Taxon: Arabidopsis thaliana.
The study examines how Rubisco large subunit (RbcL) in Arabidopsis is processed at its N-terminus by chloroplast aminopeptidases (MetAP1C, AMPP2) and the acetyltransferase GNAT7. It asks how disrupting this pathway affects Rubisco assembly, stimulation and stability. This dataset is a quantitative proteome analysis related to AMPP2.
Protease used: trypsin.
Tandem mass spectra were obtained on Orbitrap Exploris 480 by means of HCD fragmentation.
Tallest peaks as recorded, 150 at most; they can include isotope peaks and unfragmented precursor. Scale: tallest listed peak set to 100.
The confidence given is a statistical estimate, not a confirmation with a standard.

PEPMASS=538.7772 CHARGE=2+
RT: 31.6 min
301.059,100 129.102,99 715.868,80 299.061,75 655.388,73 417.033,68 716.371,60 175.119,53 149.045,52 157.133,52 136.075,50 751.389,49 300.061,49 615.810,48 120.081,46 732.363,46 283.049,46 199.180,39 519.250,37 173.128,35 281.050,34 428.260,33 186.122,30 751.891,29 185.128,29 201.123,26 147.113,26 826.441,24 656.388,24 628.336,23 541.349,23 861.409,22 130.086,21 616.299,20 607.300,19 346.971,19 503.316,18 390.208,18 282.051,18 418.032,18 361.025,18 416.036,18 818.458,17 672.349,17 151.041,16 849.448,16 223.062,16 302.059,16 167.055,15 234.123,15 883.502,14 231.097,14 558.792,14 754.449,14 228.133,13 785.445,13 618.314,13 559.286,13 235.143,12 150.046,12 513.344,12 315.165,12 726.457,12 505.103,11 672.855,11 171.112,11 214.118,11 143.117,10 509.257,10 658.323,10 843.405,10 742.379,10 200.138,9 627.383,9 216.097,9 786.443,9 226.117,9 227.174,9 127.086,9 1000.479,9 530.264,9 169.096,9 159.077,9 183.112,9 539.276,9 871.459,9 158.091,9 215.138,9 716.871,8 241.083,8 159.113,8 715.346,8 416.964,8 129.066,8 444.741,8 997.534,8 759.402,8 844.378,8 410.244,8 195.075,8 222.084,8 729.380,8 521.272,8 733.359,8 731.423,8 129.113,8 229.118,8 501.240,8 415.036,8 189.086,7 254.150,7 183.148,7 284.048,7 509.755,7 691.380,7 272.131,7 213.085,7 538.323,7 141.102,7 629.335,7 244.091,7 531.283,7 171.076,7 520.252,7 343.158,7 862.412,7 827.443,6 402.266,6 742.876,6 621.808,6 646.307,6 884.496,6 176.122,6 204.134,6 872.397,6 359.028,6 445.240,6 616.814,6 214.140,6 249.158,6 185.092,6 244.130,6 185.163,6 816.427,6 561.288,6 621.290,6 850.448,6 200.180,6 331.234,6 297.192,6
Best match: EESDLTAALK
Confidence: fairly high, 90%
Modifications: none | Elemental formula: C45H77N11O19 | Theoretical neutral mass: 1075.5397 Da | Residues whose order the peaks leave open: D4-L5, A8-L9
Assignments: {"129.102": "y1-H2O", "130.086": "y1-NH3", "147.113": "y1", "231.097": "a2", "241.083": "b2-H2O", "331.234": "y3", "402.266": "y4", "503.316": "y5", "530.264": "p-NH3(2+)", "731.423": "y7", "818.458": "y8"}